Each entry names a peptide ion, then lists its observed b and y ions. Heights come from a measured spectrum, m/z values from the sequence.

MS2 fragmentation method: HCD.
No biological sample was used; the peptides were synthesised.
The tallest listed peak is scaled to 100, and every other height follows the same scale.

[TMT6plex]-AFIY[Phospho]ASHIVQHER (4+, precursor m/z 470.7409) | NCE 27
175.119;9% y1|221.114;9% y3^2|301.207;18% b1|304.162;11% y2|306.835;8% y7^3|
334.677;4% y5^2|335.846;6% y8^3|359.525;6% y9^3|391.219;8% y6^2|440.535;22% y10^3|
441.220;32% y3|448.276;100% b2|459.749;23% y7^2|478.229;21% y11^3|503.265;31% y8^2|
527.252;4% y12^3|538.783;36% y9^2|550.262;18% b7^2|561.360;53% b3|569.279;16% y4|
606.804;19% b8^2|656.339;17% b9^2|660.298;99% y10^2|668.347;16% y5|716.840;5% y11^2|
720.368;9% b10^2|781.432;9% y6|790.375;3% y12^2|804.389;8% b4|875.427;4% b5

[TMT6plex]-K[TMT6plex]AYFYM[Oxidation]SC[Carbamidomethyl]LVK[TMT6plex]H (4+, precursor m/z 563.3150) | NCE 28
156.077;100% y1|257.171;16% y2^2|294.218;6% b1^2|306.705;14% y3^2|329.736;5% b2^2|
363.247;7% y4^2|411.268;12% b3^2|443.263;5% y5^2|484.802;31% b4^2|486.779;4% y6^2|
513.335;77% y2|566.334;56% b5^2|587.428;1% b1|612.403;33% y3|639.852;25% b6^2|
641.828;2% y8^2|683.367;21% b7^2|699.061;60% b11^3|725.487;9% y4|763.383;17% b8^2|
819.925;10% b9^2|869.459;4% b10^2|885.518;2% y5|968.597;2% b4|972.550;3% y6

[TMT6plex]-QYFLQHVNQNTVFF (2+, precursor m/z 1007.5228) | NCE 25
313.155;7% y2|358.229;9% b1|573.319;10% b7^2|630.340;10% b8^2|668.361;9% b3|
694.370;40% b9^2|751.391;43% b10^2|781.445;10% b4|801.915;78% b11^2|851.449;100% b12^2|
869.415;9% y7|909.503;34% b5|924.983;85% b13^2|968.484;4% y8|1046.562;26% b6|
1105.542;6% y9|1145.630;28% b7|1259.673;13% b8|1387.732;6% b9

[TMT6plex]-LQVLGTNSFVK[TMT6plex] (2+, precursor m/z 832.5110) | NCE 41
343.254;56% b1|376.276;44% y1|471.313;100% b2|475.344;18% y2|570.381;41% b3|
622.413;10% y3|683.465;19% b4|709.445;9% y4|740.487;12% b5|823.488;7% y5|
841.534;6% b6|924.535;4% y6|955.577;6% b7|981.557;10% y7|1042.609;5% b8|
1094.641;7% y8|1189.678;3% b9|1193.709;3% y9|1288.746;1% b10|1321.768;2% y10

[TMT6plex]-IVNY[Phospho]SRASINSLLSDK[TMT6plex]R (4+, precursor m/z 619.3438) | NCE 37
175.119;8% y1|266.692;100% y2^2|324.206;3% y3^2|343.254;7% b1|367.722;1% y4^2|
424.264;1% y5^2|442.323;4% b2|480.806;1% y6^2|521.768;5% b6^2|524.322;2% y7^2|
530.316;1% y12^3|532.377;2% y2|556.366;5% b3|557.286;1% b7^2|559.327;1% y13^3|
581.343;7% y8^2|600.802;2% b8^2|637.885;4% y9^2|657.344;2% b9^2|678.351;2% y15^3|
681.401;6% y10^2|711.374;5% y16^3|714.366;5% b10^2|716.920;7% y11^2|734.436;2% y4|
757.882;4% b11^2|767.419;7% b16^3|799.395;2% b4|814.424;1% b12^2|870.966;1% b13^2|
971.995;11% b15^2

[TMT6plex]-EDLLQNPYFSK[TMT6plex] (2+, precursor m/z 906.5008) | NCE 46
359.213;14% b1|376.276;8% y1|463.308;11% y2|474.240;100% b2|587.324;30% b3|
610.376;7% y3|700.408;13% b4|773.440;2% y4|828.466;6% b5|870.492;5% y5|
942.509;3% b6

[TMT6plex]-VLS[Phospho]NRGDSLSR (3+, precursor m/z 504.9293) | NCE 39
175.119;62% y1|262.151;18% y2|329.239;41% b1|375.235;12% y3|395.712;6% y7^2|
442.323;13% b2|452.733;25% y8^2|462.267;100% y4|634.315;47% y6